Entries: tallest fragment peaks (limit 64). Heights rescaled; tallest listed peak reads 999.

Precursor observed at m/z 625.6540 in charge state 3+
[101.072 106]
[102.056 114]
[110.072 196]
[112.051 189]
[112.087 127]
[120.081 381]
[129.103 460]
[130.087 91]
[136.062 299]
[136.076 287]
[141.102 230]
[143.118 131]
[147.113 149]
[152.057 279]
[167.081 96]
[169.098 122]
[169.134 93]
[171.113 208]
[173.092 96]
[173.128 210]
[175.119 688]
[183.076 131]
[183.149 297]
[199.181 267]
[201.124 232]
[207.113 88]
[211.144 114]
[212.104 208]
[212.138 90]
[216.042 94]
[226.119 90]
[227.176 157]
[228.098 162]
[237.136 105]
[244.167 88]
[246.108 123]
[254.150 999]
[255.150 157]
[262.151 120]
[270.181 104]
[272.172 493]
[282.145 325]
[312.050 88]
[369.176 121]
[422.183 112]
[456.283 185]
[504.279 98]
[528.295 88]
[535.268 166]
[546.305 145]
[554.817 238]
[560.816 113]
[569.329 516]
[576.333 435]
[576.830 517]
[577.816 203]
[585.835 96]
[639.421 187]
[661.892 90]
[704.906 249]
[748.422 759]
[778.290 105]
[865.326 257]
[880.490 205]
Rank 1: (ac)-AS(ph)VSSALPEGNKPALRR
Certainty: 90%
Modifications: acetylation on the N-terminus and phosphorylation on S2; Calculated monoisotopic mass: 1873.9411 Da; Intensity explained: 26%; Backbone bonds with an ion: 5 of 16; Taxon: Neurospora crassa; Order taken from the database: A1-V3, S5-L7, P8-E9, G10-R16
Assigned peaks:
102.056	immonium E
112.087	immonium R-NH3
175.119	y1
183.076	b2-H3PO4
228.098	internal SSA-H2O
246.108	internal SSA
282.145	b3-H3PO4
369.176	b4-H3PO4
456.283	y8²⁺
560.816	y10-NH3²⁺
569.329	y10²⁺
704.906	y13²⁺
748.422	y14²⁺

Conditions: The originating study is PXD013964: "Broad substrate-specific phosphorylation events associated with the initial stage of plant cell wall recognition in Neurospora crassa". The sample was prepared from Neurospora crassa. The sample: strain: FGSC 2489; genotype: wild type; medium: Vogel's salts, pre-grown on 2% sucrose; treatment: D-glucose; dose: 2 mM; time: 2 minute; extract: IMAC phosphopeptide enrichment. Proteins were subjected to digestion with trypsin. The mass spectrometer was Q Exactive.